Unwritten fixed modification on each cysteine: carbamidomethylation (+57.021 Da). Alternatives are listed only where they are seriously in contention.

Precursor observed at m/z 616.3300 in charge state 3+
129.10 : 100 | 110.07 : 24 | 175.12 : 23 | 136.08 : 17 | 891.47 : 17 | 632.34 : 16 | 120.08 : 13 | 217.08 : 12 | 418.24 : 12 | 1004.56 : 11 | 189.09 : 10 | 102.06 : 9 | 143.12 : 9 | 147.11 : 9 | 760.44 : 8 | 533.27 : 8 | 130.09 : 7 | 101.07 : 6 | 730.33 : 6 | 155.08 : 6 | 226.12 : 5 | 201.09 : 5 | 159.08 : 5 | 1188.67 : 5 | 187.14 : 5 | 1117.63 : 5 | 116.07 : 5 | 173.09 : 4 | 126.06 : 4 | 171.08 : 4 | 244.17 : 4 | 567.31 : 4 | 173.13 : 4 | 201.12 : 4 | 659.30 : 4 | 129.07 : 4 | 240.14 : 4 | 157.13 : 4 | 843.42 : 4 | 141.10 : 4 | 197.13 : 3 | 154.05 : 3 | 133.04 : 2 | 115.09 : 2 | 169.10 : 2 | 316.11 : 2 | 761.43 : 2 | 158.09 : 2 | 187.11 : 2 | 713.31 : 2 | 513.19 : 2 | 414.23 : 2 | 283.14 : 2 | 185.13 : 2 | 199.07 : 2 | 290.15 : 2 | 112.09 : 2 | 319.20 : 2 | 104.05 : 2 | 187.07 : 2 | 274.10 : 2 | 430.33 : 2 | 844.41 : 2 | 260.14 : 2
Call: KETDNAAIIMKVDKDR (prob. 99%)
Modifications: none
Source protein: Glia maturation factor gamma (GMFG, O60234)
Taxon: Homo sapiens
Explained peaks:
* 102.06 = imm E
* 104.05 = imm M
* 112.09 = imm R-NH3
* 158.09 = y1-NH3
* 175.12 = y1
* 240.14 = b2-H2O
* 290.15 = y2
* 418.24 = y3
* 533.27 = y4
* 632.34 = y5
* 659.30 = b6
* 713.31 = b7-NH3
* 730.33 = b7
* 760.44 = y6
* 843.42 = b8
* 891.47 = y7
* 1004.56 = y8
* 1117.63 = y9
* 1188.67 = y10

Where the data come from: Species: Homo sapiens. Recorded for this sample: material: peripheral blood mononuclear cells; treatment: inflammatory stimulation; extract: cytoplasmic protein fraction; method: Q Exactive, shotgun LC-MS/MS. Digestion of the proteins employed trypsin. Fragmentation was carried out by HCD.